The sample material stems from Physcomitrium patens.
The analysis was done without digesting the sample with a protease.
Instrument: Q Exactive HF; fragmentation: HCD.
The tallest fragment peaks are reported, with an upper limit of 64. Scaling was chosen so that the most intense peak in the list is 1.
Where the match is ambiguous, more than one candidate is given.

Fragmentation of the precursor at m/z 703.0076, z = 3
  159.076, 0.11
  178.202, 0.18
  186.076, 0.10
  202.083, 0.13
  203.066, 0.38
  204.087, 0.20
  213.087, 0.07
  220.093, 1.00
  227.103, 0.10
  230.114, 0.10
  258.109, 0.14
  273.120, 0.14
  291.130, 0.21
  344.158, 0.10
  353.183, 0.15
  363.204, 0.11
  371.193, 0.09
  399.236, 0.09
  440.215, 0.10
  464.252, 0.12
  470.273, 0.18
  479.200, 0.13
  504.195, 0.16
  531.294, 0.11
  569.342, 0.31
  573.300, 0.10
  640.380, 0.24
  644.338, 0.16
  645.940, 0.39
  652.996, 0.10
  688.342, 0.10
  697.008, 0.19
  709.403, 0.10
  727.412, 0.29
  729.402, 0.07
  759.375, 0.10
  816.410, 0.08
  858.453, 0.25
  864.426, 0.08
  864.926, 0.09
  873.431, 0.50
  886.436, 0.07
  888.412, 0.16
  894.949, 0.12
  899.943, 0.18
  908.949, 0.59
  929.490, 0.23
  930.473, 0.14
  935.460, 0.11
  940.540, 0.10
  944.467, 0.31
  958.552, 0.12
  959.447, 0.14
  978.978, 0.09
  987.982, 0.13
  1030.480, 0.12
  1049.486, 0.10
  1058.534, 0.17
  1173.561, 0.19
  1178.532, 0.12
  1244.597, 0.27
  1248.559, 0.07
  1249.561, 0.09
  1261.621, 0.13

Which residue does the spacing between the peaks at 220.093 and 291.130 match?
Measured gap 71.037 versus residue mass 71.037: a match to alanine (A).

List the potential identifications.
* AVKGNVASMAEDAKSTAGGAASN [99%]

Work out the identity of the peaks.
159.076 -> AS internal, 202.083 -> y2-H2O, 203.066 -> y2-NH3, 220.093 -> y2, 230.114 -> TAG internal, 273.120 -> y3-H2O, 291.130 -> y3, 344.158 -> y4-H2O, 399.236 -> VKGN internal, 470.273 -> b5, 569.342 -> b6, 640.380 -> b7, 697.008 -> parent-H2O+++, 709.403 -> b8-H2O, 727.412 -> b8, 816.410 -> b17++, 858.453 -> b9, 864.426 -> b19-H2O++, 864.926 -> b19-H2O++ isotope, 873.431 -> b19++, 899.943 -> b20-H2O++, 908.949 -> b20++, 929.490 -> b10, 935.460 -> b21-H2O++, 944.467 -> b21++, 978.978 -> b22-H2O++, 987.982 -> b22++, 1049.486 -> y12, 1058.534 -> b11, 1173.561 -> b12, 1178.532 -> y13, 1244.597 -> b13, 1249.561 -> y14